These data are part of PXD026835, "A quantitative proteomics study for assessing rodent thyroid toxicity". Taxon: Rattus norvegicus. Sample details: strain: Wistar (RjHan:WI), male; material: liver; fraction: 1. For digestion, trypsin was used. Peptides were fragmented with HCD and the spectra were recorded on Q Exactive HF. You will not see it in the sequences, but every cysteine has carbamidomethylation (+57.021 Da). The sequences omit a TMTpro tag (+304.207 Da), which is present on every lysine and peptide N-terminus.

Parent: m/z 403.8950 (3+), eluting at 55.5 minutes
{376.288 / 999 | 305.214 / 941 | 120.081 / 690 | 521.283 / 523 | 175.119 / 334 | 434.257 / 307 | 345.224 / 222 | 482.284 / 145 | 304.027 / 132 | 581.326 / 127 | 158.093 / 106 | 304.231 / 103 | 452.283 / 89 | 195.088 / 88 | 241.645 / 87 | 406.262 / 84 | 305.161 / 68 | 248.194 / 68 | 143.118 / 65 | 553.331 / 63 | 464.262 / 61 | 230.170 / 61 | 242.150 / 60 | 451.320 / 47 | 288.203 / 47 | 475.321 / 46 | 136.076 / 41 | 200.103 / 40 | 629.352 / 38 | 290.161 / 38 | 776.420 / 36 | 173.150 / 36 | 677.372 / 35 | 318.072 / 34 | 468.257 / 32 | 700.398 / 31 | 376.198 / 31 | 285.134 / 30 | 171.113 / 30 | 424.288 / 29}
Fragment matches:
175.119,y1
288.203,y2
345.224,y3
482.284,y4
241.645,y4(2+)
629.352,y5
776.420,y6
434.257,b1
581.326,b2
158.093,y1-NH3
406.262,a1
553.331,a2
700.398,a3
120.081,imm. F
305.214,cleaved tag
Rank 1: EFFHGLR
Match confidence: high
Modified residues: only the fixed ones | Theoretical neutral mass: 1208.6627 Da | Error: +0.4 ppm | Share of listed intensity explained: 54% | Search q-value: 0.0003 | From protein: RNA-binding protein 12 (Rbm12, A0A9K3Y8G9) | Location: 322-328 | Observed mass: 1208.663 Da